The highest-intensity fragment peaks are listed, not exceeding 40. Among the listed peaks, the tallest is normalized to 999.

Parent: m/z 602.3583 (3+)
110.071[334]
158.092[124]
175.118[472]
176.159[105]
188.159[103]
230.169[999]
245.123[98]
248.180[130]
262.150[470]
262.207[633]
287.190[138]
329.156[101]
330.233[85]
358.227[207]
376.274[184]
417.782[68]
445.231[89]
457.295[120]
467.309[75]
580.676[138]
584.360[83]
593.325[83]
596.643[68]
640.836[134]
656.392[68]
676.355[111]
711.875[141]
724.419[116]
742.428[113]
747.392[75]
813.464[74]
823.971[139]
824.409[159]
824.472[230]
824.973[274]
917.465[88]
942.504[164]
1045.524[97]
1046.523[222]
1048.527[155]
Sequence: [TMT6plex]-QVAQSEAEK[TMT6plex]K[TMT6plex] (90%)
PTMs: a TMT 6/10/11-plex tag on the N-terminus, a TMT 6/10/11-plex tag on K9 and a TMT 6/10/11-plex tag on K10
Elemental formula: C70[13C]12H140N17[15N]3O24
Calculated monoisotopic mass: 1804.0663 Da
Mass error: -7.3 ppm
Source protein: Zinc finger CCCH domain-containing protein 15 (Zc3h15, Q3TIV5)
Protein's organism: Mus musculus
Order not fixed by the main ion series: A3-Q4, S5-E6, A7-K9
Fragment assignments: 376.274 is y1; 467.309 is y4(2+); 724.419 is y9(2+); 358.227 is b1; 457.295 is b2; 656.392 is b4; 330.233 is a1; 230.169 is tag ion

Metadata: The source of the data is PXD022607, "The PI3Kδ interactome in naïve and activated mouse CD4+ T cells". The sample is from Mus musculus. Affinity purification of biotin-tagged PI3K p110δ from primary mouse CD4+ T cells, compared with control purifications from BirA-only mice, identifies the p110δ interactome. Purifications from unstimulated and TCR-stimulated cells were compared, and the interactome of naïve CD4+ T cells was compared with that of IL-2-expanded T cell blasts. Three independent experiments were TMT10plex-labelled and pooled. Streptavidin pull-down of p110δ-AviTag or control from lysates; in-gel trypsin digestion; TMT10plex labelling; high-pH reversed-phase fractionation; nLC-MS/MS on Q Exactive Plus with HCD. Experimental condition: material: CD4+ T cell blasts; extract: streptavidin affinity purification; mixed: p110δ-AviTag vs control pull-down, unstimulated vs TCR-stimulated. Proteins were subjected to digestion with trypsin. Note that the data were acquired on Q Exactive Plus with HCD fragmentation.